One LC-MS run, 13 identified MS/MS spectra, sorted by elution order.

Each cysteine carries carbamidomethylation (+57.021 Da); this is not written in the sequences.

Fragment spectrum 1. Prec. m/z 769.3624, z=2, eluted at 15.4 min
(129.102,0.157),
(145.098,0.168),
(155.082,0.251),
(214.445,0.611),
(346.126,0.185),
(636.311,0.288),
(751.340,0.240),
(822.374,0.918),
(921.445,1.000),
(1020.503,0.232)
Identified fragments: 636.31 y5, 751.34 y6 +D, 822.37 y7 +A, 921.45 y8 +V, 1020.50 y9 +V, 129.10 y1-18, 155.08 b2-18, 145.10 a2, 346.13 int(TED)
Interpretation: ATEDTVVADKNCSK
Confidence: very likely, 90%
Other candidates: -
Modified residues: only the fixed ones
Chemical formula: C61H104N18O26S
Precursor mass error: +0.8 ppm
Cleavages seen: 5 of 13
Protein: proteasome endopeptidase complex (DPMN_149697, A0A9D4J2N7)
Residues: 11-24
Order not shown by the fragments: A1-T5, K10-K14

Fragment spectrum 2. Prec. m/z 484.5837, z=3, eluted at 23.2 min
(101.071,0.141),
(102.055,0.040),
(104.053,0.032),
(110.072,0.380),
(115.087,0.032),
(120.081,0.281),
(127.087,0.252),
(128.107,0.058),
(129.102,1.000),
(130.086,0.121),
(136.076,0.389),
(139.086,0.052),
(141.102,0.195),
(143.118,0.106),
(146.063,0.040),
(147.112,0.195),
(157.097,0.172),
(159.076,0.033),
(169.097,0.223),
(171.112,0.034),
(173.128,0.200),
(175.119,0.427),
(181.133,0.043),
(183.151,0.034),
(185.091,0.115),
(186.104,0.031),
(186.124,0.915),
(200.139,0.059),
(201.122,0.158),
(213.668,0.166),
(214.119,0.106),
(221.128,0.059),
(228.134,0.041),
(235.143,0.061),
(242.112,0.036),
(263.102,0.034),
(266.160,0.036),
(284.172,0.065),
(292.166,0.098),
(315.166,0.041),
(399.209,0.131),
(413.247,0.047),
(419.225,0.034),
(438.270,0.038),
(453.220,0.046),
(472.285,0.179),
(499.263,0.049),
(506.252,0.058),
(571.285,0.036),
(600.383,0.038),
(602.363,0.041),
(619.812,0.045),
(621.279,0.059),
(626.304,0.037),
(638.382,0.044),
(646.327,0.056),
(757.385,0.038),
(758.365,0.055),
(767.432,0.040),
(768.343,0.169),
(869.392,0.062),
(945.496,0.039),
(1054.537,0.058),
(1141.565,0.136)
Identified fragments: 147.11 y1 +K, 438.27 y3 +YK, 638.38 y5 +TV, 767.43 y6 +E, 499.26 y8^2 +TE, 1054.54 y9 +G, 1141.57 y10 +S, 571.29 y10^2, 619.81 y11^2 +P, 214.12 b2 +NV, 129.10 y1-18, 130.09 y1-17, 186.12 a2, 242.11 int(PSG), 102.06 E immonium, 136.08 Y immonium
Interpretation: NVPSGTEETVYKK
Confidence: near certain, 99%
Other candidates: -
Modified residues: none
Chemical formula: C63H102N16O23
Precursor mass error: -0.8 ppm
Cleavages seen: 8 of 12
Order not shown by the fragments: N1-V2, T6-E7, T9-V10, Y11-K12

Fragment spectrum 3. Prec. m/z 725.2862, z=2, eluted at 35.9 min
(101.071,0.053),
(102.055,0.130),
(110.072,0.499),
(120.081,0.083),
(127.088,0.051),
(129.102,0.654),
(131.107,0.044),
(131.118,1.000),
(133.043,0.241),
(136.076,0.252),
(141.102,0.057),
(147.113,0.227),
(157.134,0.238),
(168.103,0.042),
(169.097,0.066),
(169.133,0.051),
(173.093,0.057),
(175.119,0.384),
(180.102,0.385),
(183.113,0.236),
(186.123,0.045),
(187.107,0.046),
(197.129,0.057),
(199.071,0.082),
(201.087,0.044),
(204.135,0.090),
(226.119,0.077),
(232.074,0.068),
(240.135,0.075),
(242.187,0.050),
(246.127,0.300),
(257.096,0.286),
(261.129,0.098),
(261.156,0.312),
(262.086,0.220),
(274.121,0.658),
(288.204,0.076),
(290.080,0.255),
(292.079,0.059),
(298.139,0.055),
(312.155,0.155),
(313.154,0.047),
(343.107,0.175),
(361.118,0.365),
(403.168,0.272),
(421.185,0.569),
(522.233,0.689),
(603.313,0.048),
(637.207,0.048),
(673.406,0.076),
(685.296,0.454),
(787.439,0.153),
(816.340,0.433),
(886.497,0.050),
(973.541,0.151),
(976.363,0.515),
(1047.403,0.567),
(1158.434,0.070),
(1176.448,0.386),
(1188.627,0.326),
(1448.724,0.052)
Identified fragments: 147.11 y1 +K, 204.14 y2 +G, 261.16 y3 +G, 421.19 y4 +C, 522.23 y5 +T, 685.30 y6 +Y, 816.34 y7 +M, 976.36 y8 +C, 1047.40 y9 +A, 1176.45 y10 +E, 274.12 b2 +LC, 403.17 b3 +E, 129.10 y1-18, 186.12 y2-18, 187.11 y2-17, 1158.43 y10-18, 246.13 a2, 173.09 int(EA-28), 201.09 int(EA), 232.07 int(AC), 262.09 int(TC), 290.08 int(CE), 292.08 int(CM), 343.11 int(CEA-18), 361.12 int(CEA), 102.06 E immonium, 133.04 C(cam) immonium, 136.08 Y immonium
Interpretation: LCEACMYTCGGK
Confidence: near certain, 99%
Other candidates: -
Modified residues: only the fixed ones
Chemical formula: C57H92N16O20S4
Precursor mass error: +1.5 ppm
Cleavages seen: 10 of 11
Protein: long-chain-fatty-acid--CoA ligase (DPMN_041282, A0A9D4CYI0)
Residues: 320-331
Order not shown by the fragments: L1-C2

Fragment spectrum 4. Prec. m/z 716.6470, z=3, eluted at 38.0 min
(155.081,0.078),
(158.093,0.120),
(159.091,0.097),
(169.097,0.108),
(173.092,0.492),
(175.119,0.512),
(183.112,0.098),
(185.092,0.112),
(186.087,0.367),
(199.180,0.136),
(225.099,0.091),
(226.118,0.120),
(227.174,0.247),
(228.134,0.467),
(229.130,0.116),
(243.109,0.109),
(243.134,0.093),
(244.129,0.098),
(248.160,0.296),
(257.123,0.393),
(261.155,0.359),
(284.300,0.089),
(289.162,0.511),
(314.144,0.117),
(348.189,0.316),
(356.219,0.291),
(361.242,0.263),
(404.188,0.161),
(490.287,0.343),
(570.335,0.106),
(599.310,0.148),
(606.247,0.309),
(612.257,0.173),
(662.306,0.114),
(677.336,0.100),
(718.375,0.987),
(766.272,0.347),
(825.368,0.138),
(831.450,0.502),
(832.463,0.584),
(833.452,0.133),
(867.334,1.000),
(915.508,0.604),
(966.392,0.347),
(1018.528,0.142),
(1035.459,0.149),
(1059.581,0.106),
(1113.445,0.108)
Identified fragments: 175.12 y1 +R, 289.16 y2 +N, 404.19 y3 +D, 606.25 y5 +SD, 766.27 y6 +C, 867.33 y7 +T, 966.39 y8 +V, 1113.45 y9 +F, 612.26 b5, 1035.46 b10, 158.09 y1-17, 226.12 int(GPA), 348.19 int(FVT)
Interpretation: CINHSPTGPAFVTCSDDNR
Confidence: near certain, 99%
Other candidates: -
Modified residues: only the fixed ones
Chemical formula: C87H134N28O32S2
Precursor mass error: +1.5 ppm
Cleavages seen: 9 of 18
Protein: Cleavage stimulation factor 50 kDa subunit (DPMN_159222, A0A9D4ENV2)
Residues: 397-415
Order not shown by the fragments: C1-S5, P6-A10, S15-D16
Probable second peptide in the scan: TAAQNIIPSSTGAAK [z=2] - 173.09 b2, 244.13 b3, 599.31 b6, 718.38 y8, 831.45 y9

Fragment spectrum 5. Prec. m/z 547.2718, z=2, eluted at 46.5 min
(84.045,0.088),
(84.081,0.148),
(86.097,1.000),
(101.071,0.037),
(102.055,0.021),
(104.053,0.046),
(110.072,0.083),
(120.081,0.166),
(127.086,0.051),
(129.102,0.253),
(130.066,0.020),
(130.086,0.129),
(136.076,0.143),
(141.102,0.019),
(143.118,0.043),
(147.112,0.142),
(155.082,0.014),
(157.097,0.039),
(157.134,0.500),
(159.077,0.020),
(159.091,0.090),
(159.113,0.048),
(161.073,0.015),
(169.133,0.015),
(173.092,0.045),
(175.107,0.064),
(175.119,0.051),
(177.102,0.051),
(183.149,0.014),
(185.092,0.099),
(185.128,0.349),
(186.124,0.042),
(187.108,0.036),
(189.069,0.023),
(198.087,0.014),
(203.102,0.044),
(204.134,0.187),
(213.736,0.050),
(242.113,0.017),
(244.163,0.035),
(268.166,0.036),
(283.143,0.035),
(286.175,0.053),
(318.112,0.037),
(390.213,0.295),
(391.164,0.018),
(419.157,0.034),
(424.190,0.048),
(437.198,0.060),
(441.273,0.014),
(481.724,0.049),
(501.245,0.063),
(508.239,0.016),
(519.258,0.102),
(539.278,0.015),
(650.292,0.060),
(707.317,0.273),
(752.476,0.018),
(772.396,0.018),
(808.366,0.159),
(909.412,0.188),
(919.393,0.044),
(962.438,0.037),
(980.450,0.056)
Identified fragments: 147.11 y1 +K, 204.13 y2 +G, 390.21 y3 +W, 519.26 y4 +E, 650.29 y5 +M, 707.32 y6 +G, 808.37 y7 +T, 909.41 y8 +T, 980.45 y9 +A, 185.13 b2 +LA, 286.18 b3 +T, 129.10 y1-18, 130.09 y1-17, 186.12 y2-18, 187.11 y2-17, 501.25 y4-18, 962.44 y9-18, 481.72 y9-18^2, 268.17 b3-18, 157.13 a2, 155.08 int(AT-18), 159.08 int(TG), 161.07 int(GM-28), 173.09 int(AT), 175.11 int(TT-28), 185.09 int(TT-18), 189.07 int(GM), 203.10 int(TT), 318.11 int(GME), 391.16 int(TTGM), 419.16 int(TGME), 84.05 E-18 immonium, 84.08 K-17 immonium, 86.10 L/I immonium, 102.06 E immonium, 104.05 M immonium, 159.09 W immonium
Interpretation: LATTGMEWGK
Confidence: near certain, 99%
Other candidates: -
Modified residues: none
Chemical formula: C48H76N12O15S
Precursor mass error: +1.5 ppm
Cleavages seen: 9 of 9
Protein: Phospholipase B-like (DPMN_083818, A0A9D4BIT9)
Residues: 304-313
Order not shown by the fragments: none

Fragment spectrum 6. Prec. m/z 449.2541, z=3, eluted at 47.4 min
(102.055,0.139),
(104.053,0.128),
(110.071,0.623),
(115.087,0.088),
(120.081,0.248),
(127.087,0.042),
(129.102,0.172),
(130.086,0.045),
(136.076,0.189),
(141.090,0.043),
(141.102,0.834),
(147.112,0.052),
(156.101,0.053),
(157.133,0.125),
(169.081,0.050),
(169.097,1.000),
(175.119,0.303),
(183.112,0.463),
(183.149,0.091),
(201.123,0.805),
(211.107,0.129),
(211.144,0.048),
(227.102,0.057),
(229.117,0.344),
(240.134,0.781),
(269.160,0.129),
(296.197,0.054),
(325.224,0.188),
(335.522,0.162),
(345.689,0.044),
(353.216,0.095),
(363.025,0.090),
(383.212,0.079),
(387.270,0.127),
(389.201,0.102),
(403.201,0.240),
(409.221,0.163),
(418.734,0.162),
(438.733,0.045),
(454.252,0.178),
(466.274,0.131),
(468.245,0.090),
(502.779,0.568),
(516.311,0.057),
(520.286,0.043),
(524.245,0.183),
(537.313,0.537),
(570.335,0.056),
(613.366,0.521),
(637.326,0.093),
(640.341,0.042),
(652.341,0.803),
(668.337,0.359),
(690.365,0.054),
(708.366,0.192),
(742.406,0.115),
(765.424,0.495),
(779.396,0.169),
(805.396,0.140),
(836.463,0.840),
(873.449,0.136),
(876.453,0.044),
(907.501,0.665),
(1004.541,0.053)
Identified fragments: 147.11 y1 +K, 466.27 y3 +YR, 537.31 y4 +A, 269.16 y4^2, 652.34 y5 +D, 765.42 y6 +I, 383.21 y6^2, 836.46 y7 +A, 418.73 y7^2, 907.50 y8 +A, 454.25 y8^2, 1004.54 y9 +P, 502.78 y9^2, 335.52 y9^3, 229.12 b2 +EV, 129.10 y1-18, 130.09 y1-17, 520.29 y4-17, 211.11 b2-18, 102.06 a1, 201.12 a2, 141.10 int(PA-28), 169.10 int(PA), 183.15 int(IP-28), 211.14 int(IP), 240.13 int(PAA), 353.22 int(IPAA), 468.25 int(PAAID), 136.08 Y immonium
Interpretation: EVIPAAIDAYRK
Confidence: near certain, 99%
Other candidates: -
Modified residues: none
Chemical formula: C61H100N16O18
Precursor mass error: +0.2 ppm
Cleavages seen: 9 of 11
Protein: V-type proton ATPase subunit E (DPMN_054015, A0A9D4HSQ5)
Residues: 146-157
Order not shown by the fragments: E1-V2, Y10-R11

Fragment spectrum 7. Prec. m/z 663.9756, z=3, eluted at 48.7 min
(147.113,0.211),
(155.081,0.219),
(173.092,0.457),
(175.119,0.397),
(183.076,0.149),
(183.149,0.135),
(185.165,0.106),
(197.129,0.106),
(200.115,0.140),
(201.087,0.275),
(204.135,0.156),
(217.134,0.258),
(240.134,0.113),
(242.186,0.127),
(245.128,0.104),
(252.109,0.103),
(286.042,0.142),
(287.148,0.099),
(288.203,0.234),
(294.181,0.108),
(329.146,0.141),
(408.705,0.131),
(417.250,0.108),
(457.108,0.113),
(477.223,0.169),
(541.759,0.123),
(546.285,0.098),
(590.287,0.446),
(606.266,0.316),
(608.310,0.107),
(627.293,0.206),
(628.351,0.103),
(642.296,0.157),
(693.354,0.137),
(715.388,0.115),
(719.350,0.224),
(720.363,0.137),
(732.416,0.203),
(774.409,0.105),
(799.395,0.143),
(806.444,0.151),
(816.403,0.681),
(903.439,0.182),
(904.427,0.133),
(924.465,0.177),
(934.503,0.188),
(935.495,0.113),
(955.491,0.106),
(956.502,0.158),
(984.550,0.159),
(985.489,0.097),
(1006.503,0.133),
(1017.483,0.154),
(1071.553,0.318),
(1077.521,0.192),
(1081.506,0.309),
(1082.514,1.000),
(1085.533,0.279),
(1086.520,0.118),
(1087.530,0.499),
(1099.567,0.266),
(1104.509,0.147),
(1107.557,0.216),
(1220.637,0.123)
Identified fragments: 175.12 y1 +R, 288.20 y2 +L, 417.25 y3 +E, 546.29 y4 +E, 693.35 y5 +F, 806.44 y6 +L, 934.50 y7 +Q, 1071.55 y8 +H, 201.09 b2 +EA, 183.08 b2-18, 173.09 a2
Interpretation: EAESAM(ox)FHHQLFEELR
Confidence: near certain, 99%
Other candidates: -
Modified residues: oxidation on M6
Chemical formula: C87H128N24O28S
Precursor mass error: -0.0 ppm
Cleavages seen: 9 of 15
Protein: Pyruvate kinase (DPMN_181123, A0A9D4I507)
Residues: 436-451
Order not shown by the fragments: E1-A2, E3-H8

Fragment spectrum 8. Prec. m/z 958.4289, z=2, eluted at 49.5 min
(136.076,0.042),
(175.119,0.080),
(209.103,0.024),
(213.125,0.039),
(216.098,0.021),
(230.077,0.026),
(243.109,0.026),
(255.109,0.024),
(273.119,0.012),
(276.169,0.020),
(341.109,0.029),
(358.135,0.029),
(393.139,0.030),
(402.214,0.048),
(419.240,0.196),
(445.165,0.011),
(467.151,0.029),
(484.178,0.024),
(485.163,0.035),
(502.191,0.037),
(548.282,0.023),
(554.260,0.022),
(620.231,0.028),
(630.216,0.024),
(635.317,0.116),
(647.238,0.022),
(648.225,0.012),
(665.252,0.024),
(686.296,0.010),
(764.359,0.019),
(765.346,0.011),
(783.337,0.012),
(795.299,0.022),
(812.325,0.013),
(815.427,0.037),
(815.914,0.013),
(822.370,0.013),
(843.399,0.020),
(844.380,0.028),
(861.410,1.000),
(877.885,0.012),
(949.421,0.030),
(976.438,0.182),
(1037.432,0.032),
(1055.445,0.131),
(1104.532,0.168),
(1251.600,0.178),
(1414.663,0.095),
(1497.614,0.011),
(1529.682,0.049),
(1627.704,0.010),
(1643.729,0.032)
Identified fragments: 175.12 y1 +R, 419.24 y3 +PF, 548.28 y4 +E, 635.32 y5 +S, 764.36 y6 +E, 861.41 y7 +P, 976.44 y8 +D, 1104.53 y9 +K, 1251.60 y10 +F, 1414.66 y11 +Y, 1529.68 y12 +D, 765.35 y12^2, 1643.73 y13 +N, 822.37 y13^2, 273.12 b3 +GSQ, 502.19 b5 +ND, 665.25 b6 +Y, 812.33 b7 +F, 1055.45 b9 +KD, 1497.61 b13, 402.21 y3-17, 843.40 y7-18, 844.38 y7-17, 877.89 y14-17^2, 255.11 b3-18, 484.18 b5-18, 485.16 b5-17, 647.24 b6-18, 648.23 b6-17, 795.30 b7-17, 1037.43 b9-18, 949.42 p-18^2, 216.10 int(SQ), 230.08 int(ND), 243.11 int(QN), 276.17 int(FK), 358.14 int(QND), 393.14 int(NDY), 445.17 int(SQND), 554.26 int(DYFK), 136.08 Y immonium
Interpretation: GSQNDYFKDPESEPFR
Confidence: near certain, 99%
Other candidates: -
Modified residues: none
Chemical formula: C84H118N22O30
Precursor mass error: +2.5 ppm
Cleavages seen: 12 of 15
Protein: RRM domain-containing protein (DPMN_075647, A0A9D3YKS8)
Residues: 31-46
Order not shown by the fragments: G1-Q3, P14-F15

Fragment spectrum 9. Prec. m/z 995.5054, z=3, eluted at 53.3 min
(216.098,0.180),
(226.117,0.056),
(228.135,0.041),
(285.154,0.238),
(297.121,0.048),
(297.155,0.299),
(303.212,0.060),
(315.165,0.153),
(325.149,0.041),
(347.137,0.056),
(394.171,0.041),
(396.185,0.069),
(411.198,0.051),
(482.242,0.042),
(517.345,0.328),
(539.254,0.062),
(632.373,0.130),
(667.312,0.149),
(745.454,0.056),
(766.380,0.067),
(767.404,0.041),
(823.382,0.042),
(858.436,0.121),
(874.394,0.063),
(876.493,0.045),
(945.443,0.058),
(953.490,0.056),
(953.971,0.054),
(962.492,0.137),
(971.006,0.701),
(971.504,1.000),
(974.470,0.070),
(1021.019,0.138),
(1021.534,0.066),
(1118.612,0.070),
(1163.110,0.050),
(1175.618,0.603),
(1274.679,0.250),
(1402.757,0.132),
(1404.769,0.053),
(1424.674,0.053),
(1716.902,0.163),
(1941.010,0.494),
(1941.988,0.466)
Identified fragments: 303.21 y2 +KR, 517.35 y4 +TI, 632.37 y5 +D, 745.45 y6 +I, 876.49 y7 +M, 1118.61 y10 +GGQ, 1175.62 y11 +G, 1274.68 y12 +V, 1402.76 y13 +Q, 858.44 y17^2, 1941.01 y19 +PQ, 971.01 y19^2, 315.17 b3 +VSQ, 874.39 b9, 945.44 b10 +A, 962.49 y19-17^2, 297.16 b3-18, 216.10 int(SQ), 226.12 int(PQ), 228.14 int(QV), 285.15 int(QVG), 347.14 int(SQM), 411.20 int(PQGGA), 539.25 int(PQGGAQ), 971.50 y19^2 M+1
Interpretation: VSQMSQGGVAVPQGGAQQVGGGQMIDTIKR
Confidence: very likely, 90%
Other candidates: -
Modified residues: none
Chemical formula: C123H210N40O42S2
Precursor mass error: -0.8 ppm
Cleavages seen: 14 of 29
Protein: Uncharacterized protein (DPMN_038744, A0A9D4MES8)
Residues: 128-157
Order not shown by the fragments: V1-Q3, M4-V9, P12-Q13, G14-Q17, G21-Q23, T27-I28, K29-R30

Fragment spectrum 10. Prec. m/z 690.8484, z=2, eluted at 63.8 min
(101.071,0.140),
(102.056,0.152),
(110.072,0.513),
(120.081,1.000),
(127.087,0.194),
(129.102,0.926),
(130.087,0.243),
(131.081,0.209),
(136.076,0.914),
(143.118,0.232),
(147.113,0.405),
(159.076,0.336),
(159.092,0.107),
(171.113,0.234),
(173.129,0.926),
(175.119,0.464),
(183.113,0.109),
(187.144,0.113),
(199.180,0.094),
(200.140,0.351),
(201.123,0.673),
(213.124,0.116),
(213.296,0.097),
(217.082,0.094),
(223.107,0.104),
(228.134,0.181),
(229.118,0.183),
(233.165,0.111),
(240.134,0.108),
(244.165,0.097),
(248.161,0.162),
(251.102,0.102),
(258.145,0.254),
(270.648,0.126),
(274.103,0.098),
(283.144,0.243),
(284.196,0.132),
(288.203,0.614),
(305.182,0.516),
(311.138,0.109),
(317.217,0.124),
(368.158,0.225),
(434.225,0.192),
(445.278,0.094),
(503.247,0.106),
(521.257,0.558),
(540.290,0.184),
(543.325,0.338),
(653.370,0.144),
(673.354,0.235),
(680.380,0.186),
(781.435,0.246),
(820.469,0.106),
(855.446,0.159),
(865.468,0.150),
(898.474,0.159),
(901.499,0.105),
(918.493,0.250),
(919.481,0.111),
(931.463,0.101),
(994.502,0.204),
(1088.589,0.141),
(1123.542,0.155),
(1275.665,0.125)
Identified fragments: 147.11 y1 +K, 317.22 y3 +AV, 445.28 y4 +Q, 865.47 y7 +CFL, 994.50 y8 +E, 1123.54 y9 +E, 159.08 b2 +SA, 258.15 b3 +V, 129.10 y1-18, 130.09 y1-17, 240.13 b3-18, 131.08 a2, 101.07 Q immonium, 102.06 E immonium, 120.08 F immonium
Interpretation: SAVEECFLQAVK
Confidence: near certain, 99%
Other candidates: -
Modified residues: only the fixed ones
Chemical formula: C60H97N15O20S
Precursor mass error: +4.9 ppm
Cleavages seen: 7 of 11
Protein: Uncharacterized protein (DPMN_082972, A0A9D4BHT5)
Residues: 158-169
Order not shown by the fragments: S1-A2, C6-L8, A10-V11
Probable second peptide in the scan: TVFYGLIADGIHTHPSALR [z=3] - 175.12 y1, 201.12 b2, 288.20 y2, 543.33 y5, 680.38 y6, 781.44 y7, 918.49 y8, 1088.59 y10

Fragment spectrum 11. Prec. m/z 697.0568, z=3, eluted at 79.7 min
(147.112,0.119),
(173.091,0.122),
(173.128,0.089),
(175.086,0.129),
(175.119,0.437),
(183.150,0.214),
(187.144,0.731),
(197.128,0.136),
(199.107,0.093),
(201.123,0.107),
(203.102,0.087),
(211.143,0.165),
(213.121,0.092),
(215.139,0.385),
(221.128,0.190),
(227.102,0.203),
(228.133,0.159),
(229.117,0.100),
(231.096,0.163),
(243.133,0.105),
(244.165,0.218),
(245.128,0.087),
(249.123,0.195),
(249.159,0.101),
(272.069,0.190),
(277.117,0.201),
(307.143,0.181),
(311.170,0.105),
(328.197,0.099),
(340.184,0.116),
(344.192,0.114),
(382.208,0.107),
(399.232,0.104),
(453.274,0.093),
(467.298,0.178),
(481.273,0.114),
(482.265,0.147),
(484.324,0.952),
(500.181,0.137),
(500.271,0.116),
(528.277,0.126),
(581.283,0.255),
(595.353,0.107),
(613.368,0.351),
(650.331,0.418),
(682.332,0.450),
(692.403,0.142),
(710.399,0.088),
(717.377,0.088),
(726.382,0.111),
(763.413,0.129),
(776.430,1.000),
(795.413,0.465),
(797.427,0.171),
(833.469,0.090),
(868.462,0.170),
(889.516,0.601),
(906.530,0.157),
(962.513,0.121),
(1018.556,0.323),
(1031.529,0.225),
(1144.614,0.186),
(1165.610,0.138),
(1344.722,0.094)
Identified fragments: 175.12 y1 +R, 484.32 y4 +PIV, 613.37 y5 +E, 776.43 y6 +Y, 889.52 y7 +L, 1018.56 y8 +E, 243.13 b2 +EL, 500.27 b4 +KE, 467.30 y4-17, 595.35 y5-18, 482.27 b4-18, 692.40 b6-18, 906.53 b8-18, 215.14 a2, 340.18 int(EPI), 453.27 int(EPIL)
Interpretation: ELKEPILTFELYEPIVR
Confidence: near certain, 99%
Other candidates: -
Modified residues: none
Chemical formula: C99H157N21O28
Precursor mass error: -1.0 ppm
Cleavages seen: 8 of 16
Protein: Rho GTPase-activating protein 1 (DPMN_040948, A0A9D4CYK0)
Residues: 375-391
Order not shown by the fragments: E1-L2, K3-E4, P5-F9, P14-V16

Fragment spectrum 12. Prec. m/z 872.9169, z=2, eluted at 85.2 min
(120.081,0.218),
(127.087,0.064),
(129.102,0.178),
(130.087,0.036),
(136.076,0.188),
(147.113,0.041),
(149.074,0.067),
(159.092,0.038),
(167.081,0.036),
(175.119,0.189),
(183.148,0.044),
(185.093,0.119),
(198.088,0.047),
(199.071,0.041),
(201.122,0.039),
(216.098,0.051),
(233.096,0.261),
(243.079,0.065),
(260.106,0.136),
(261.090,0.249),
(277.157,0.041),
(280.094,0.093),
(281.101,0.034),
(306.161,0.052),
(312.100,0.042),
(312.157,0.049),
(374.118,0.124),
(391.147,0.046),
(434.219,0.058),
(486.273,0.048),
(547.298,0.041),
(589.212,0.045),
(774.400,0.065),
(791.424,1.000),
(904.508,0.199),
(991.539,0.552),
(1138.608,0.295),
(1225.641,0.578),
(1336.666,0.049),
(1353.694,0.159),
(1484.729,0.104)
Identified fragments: 175.12 y1 +R, 306.16 y2 +M, 434.22 y3 +Q, 547.30 y4 +L, 791.42 y6 +PF, 904.51 y7 +L, 991.54 y8 +S, 1138.61 y9 +F, 1225.64 y10 +S, 1353.69 y11 +Q, 1484.73 y12 +M, 261.09 b2 +EM, 774.40 y6-17, 1336.67 y11-17, 243.08 b2-18, 374.12 b3-18, 589.21 b5-18, 233.10 a2, 198.09 int(QS-18), 201.12 int(SL), 216.10 int(QS), 260.11 int(MQ), 391.15 int(MMQ), 486.27 int(PFLQ), 120.08 F immonium
Interpretation: EMMQSFSLPFLQMR
Confidence: near certain, 99%
Other candidates: -
Modified residues: none
Chemical formula: C77H121N19O21S3
Precursor mass error: +2.6 ppm
Cleavages seen: 11 of 13
Order not shown by the fragments: E1-M2, P9-F10

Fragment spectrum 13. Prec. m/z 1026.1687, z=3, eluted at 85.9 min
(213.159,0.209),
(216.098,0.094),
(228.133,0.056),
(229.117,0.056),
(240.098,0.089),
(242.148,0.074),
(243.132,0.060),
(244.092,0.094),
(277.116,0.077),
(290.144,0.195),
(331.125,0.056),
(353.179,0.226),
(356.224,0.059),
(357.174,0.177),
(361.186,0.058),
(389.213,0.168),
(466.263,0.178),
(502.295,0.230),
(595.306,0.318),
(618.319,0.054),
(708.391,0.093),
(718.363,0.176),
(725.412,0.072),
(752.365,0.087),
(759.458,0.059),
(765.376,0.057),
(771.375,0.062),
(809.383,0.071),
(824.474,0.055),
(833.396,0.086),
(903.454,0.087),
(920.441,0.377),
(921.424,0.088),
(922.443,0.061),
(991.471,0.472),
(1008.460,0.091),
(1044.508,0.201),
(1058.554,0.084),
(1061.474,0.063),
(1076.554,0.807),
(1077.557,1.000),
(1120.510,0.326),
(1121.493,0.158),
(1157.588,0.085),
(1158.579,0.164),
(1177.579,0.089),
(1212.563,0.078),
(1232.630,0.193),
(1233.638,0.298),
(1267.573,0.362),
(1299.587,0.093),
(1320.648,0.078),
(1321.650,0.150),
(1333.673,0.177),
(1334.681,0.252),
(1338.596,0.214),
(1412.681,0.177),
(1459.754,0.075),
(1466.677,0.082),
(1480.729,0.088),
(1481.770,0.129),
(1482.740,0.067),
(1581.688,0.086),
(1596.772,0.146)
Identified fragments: 290.14 y2 +DR, 389.21 y3 +V, 502.30 y4 +I, 718.36 y6 +TD, 833.40 y7 +D, 920.44 y8 +S, 991.47 y9 +A, 1120.51 y10 +E, 1267.57 y11 +F, 1338.60 y12 +A, 1466.68 y13 +Q, 1581.69 y14 +D, 725.41 b6, 824.47 b7 +V, 240.10 b2-17, 353.18 b3-17, 466.26 b4-17, 595.31 b5-17, 708.39 b6-17, 357.17 int(LDQ)
Interpretation: QQLLEIVTEQAELDQAFEASDTDIVDR
Confidence: near certain, 99%
Other candidates: -
Modified residues: none
Chemical formula: C131H210N34O51
Precursor mass error: -1.3 ppm
Cleavages seen: 14 of 26
Protein: Apoptosis inhibitor 5 (DPMN_007104, A0A9D4RW05)
Residues: 213-239
Order not shown by the fragments: Q1-I6, T8-L13, T22-D23, D26-R27

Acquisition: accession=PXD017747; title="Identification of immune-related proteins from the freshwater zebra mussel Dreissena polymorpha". Sample source (organism): Dreissena polymorpha. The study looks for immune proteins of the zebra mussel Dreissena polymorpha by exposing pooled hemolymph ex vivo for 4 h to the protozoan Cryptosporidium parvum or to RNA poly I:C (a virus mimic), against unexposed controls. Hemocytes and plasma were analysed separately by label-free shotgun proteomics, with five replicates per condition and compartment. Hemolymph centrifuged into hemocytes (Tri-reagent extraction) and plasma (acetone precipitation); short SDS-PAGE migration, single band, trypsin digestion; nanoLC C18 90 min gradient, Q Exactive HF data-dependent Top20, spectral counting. Proteolytic enzyme: trypsin. These spectra were measured on Q Exactive HF.